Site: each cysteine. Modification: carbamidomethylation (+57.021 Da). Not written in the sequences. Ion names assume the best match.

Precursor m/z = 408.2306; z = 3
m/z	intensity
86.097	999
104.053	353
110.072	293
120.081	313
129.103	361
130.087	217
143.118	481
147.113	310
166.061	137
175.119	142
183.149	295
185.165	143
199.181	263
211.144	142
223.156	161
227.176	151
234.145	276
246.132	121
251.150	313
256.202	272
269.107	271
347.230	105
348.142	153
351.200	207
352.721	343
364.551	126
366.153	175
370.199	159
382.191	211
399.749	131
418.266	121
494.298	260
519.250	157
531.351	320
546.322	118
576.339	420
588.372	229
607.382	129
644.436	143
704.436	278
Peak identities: 147.11: y1 +K; 234.15: y2 +S; 347.23: y3 +L; 494.30: y4 +F; 607.38: y5 +L; 704.44: y6 +P; 352.72: y6++; 546.32: y9++ +HLH; 364.55: y9+++; 269.11: b2 +MH; 382.19: b3 +L; 519.25: b4 +H; 129.10: y1-H2O; 130.09: y1-NH3; 183.15: internal PL-CO; 211.14: internal PL; 223.16: internal HL-CO; 251.15: internal HL; 86.10: immonium L/I; 104.05: immonium M; 110.07: immonium H; 120.08: immonium F
Possible peptides:
#1 MHLHPLFLSK 0.99
Mods: none | Share of listed intensity explained: 62% | Cleavage: one end was not made by the enzyme

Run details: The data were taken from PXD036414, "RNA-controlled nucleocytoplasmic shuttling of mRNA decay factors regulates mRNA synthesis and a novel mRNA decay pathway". Sample source (organism): Saccharomyces cerevisiae. The study asks how nucleocytoplasmic shuttling of the yeast mRNA decay factor Xrn1, imported by the karyopherin Kap120 through two nuclear localization sequences, controls mRNA synthesis and decay. Proteomics runs profile the interactome of FLAG-tagged Xrn1 purified from yeast. Sample conditions: treatment: anti-FLAG pull-down (bait Xrn1-FLAG); extract: SDS-PAGE in-gel tryptic digest. Proteolysis: trypsin. Run on Q Exactive, fragmented with HCD.